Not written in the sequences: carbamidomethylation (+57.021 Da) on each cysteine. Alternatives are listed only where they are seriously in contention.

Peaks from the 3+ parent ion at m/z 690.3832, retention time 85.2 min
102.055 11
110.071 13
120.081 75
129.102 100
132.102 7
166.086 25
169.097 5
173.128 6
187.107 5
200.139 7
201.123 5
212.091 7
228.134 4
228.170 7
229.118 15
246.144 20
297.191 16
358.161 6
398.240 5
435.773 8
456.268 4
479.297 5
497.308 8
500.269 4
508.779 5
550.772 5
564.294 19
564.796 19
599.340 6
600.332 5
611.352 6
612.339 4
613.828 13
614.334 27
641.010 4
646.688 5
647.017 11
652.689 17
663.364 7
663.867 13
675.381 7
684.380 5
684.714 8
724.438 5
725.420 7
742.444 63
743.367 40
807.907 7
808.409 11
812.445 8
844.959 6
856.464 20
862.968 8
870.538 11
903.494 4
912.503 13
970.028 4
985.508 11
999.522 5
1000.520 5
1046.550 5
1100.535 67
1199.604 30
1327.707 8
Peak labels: 132.102 = y1 +I, 246.144 = y2 +N, 742.444 = y7, 870.538 = y8 +K, 435.773 = y8^2+, 456.268 = b3 +RWL, 614.334 = b5 +SA, 856.464 = b7 +EI, 985.508 = b8 +E, 1100.535 = b9 +D, 550.772 = b9^2+, 1199.604 = b10 +V, 1327.707 = b11 +K, 812.445 = b14^2+ +PAK, 862.968 = b15^2+ +T, 912.503 = b16^2+ +V, 228.134 = y2-18, 229.118 = y2-17, 724.438 = y7-18, 725.420 = y7-17, 903.494 = b16-18^2+, 684.380 = precursor-18^3+, 684.714 = precursor-17^3+, 297.191 = int(KPA), 358.161 = int(IED), 398.240 = int(PAKT), 497.308 = int(PAKTV), 611.352 = int(PAKTVN), 102.055 = imm E
Likeliest peptide: RWLSAEIEDVKPAKTVNI
Confidence: 0.99
Close rivals: -
Modified residues: none; Formula: C93H153N25O28; Protein: NADH dehydrogenase [ubiquinone] 1 alpha subcomplex subunit 9, mitochondrial (NDUFA9, Q16795); Organism: Homo sapiens; Residues whose order the peaks leave open: R1-L3, S4-A5, E6-I7, P12-K14

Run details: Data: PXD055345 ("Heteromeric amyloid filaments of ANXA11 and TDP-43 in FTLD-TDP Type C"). Derived from Homo sapiens. Sample details: material: prefrontal cortex, sarkosyl-insoluble filament extract; clinical group: FTLD-TDP type C; extract: sarkosyl-insoluble, chymotrypsin digest; fraction: 4. The digest was prepared with chymotrypsin. Which instrument and fragmentation? Q Exactive Plus and HCD.